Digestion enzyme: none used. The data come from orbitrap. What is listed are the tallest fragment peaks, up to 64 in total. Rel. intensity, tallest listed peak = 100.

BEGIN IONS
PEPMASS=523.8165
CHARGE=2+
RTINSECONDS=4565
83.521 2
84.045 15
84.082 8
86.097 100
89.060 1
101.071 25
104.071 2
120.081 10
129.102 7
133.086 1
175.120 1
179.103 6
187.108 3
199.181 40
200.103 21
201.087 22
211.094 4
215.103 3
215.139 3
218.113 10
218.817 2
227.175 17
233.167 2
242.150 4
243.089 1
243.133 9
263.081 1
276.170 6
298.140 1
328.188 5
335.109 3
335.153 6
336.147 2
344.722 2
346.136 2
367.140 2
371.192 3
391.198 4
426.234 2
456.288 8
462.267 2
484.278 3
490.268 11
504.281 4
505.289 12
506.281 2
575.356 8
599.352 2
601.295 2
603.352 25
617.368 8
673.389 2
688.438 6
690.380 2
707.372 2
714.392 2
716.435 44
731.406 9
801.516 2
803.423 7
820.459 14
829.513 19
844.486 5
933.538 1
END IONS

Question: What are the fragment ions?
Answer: 84.045 -> Imm-Q-NH3; 84.082 -> Imm-K-NH3; 86.097 -> Imm-L/I; 101.071 -> Imm-Q; 120.081 -> Imm-F; 187.108 -> int. DV-CO; 199.181 -> a2; 200.103 -> y2-H2O; 201.087 -> y2-NH3; 215.103 -> int. DV; 218.113 -> y2; 227.175 -> b2; 242.150 -> int. IQ; 276.170 -> int. FK; 328.188 -> y6-H2O++; 391.198 -> int. FKD; 490.268 -> int. FKDV; 504.281 -> int. LFKD; 599.352 -> b5-H2O; 617.368 -> b5; 673.389 -> y6; 688.438 -> a6; 716.435 -> b6; 803.423 -> y7-NH3; 820.459 -> y7; 829.513 -> b7; 933.538 -> y8

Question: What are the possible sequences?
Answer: ILFKDVIQA
Estimated probability: 99%

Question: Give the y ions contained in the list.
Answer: y2, y6, y7 and y8.